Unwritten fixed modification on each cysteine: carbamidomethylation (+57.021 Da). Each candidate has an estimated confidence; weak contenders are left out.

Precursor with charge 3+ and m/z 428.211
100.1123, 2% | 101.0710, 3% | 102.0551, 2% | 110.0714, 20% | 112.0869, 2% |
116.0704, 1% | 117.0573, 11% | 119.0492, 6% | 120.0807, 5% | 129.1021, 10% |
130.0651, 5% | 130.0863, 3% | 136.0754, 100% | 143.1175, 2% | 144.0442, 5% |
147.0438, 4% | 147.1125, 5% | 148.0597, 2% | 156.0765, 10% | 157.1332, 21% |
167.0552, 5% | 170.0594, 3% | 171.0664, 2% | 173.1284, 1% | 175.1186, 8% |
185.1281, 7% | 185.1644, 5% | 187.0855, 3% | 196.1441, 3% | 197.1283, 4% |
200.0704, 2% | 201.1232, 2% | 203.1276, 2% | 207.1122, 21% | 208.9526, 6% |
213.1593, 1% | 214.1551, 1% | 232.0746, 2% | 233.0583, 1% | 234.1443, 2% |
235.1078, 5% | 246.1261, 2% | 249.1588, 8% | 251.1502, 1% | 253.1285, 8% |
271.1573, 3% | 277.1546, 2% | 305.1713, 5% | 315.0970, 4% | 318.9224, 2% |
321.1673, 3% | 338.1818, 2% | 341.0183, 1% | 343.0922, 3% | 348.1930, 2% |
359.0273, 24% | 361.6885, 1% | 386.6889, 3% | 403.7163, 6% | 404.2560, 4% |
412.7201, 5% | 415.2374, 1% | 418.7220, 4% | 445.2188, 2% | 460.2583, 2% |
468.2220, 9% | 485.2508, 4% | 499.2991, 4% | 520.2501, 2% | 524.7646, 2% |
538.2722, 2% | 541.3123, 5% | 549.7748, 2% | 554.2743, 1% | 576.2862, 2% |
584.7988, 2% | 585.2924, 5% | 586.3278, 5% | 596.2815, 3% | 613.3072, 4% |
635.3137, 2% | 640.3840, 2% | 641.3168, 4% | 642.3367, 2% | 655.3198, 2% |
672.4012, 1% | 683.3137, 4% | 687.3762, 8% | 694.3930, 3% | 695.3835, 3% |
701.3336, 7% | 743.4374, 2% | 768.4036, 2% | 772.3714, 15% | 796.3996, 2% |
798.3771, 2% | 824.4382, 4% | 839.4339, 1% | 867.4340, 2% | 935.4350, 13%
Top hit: YAIYAYREPH
Match confidence: firm, 99%
Matched intensity: 49%; Precursor neutral mass: 1281.611 Da
Identified fragments: 102.06 imm(E) | 110.07 imm(H) | 112.09 imm(R-NH3) | 136.08 imm(Y) | 156.08 y1 | 157.13 int. AI-CO | 185.13 int. AI | 207.11 a2 | 235.11 b2 | 249.16 int. IY-CO | 253.13 y2 | 277.15 int. IY | 348.19 b3 | 386.69 y6²⁺ | 468.22 y7²⁺ | 520.25 int. AYRE | 524.76 y8²⁺ | 538.27 y4 | 554.27 int. YAYR | 701.33 y5 | 772.37 y6 | 935.44 y7

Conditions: Source organism: Homo sapiens. Conditions of this sample: material: ejaculated spermatozoa. Fragmentation by HCD.